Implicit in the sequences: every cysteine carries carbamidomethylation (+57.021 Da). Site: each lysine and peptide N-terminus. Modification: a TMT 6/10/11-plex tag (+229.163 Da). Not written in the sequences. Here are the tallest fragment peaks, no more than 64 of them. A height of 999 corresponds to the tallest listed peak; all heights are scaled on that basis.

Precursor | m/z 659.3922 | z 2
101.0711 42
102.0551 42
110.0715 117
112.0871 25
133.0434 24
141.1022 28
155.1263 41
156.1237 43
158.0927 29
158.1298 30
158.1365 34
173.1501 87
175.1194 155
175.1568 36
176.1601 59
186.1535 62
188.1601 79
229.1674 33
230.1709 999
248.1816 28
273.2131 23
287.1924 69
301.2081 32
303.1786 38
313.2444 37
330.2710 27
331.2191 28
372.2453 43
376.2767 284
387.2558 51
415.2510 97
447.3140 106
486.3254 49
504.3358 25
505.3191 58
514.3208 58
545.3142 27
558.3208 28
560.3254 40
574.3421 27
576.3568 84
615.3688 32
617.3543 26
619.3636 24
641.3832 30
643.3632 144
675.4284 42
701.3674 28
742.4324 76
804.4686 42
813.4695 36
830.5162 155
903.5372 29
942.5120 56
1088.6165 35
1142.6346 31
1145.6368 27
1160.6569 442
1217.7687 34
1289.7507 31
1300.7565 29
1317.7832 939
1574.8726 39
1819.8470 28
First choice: GQVEVAEK, probability 99%
Formula: C52[13C]8H102N12[15N]2O18; Monoisotopic mass: 1316.7706 Da; Error: -0.5 ppm; Share of listed intensity explained: 58%; Bond coverage: 7 of 7; Observed mass: 1316.770 Da; Order taken from the database: none
Assignments:
y_1 376.2767
y_2 505.3191
y_3 576.3568
y_4 675.4284
y_5 804.4686
y_6 903.5372
b_1 287.1924
b_2 415.2510
b_3 514.3208
b_4 643.3632
b_5 742.4324
b_6 813.4695
b_7 942.5120
a_2 387.2558
a_3 486.3254
a_4 615.3688
parent 1317.7832
imm(Q) 101.0711
imm(E) 102.0551
cleaved tag 230.1709

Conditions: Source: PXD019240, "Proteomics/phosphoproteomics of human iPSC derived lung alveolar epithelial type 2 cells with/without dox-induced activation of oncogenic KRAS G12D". Sample source (organism): Homo sapiens. The sample: strain: iPSC line with NKX2-1 GFP and SFTPC tdTomato reporters; material: iPSC-derived alveolar epithelial type 2 cells; genotype: doxycycline-inducible KRAS G12D in AAVS1; extract: whole proteome; tmt mix: doxycycline vs vehicle. Proteins were digested with trypsin. Instrument used: Q Exactive HF-X. Note that fragments of known charge are reported as if singly charged.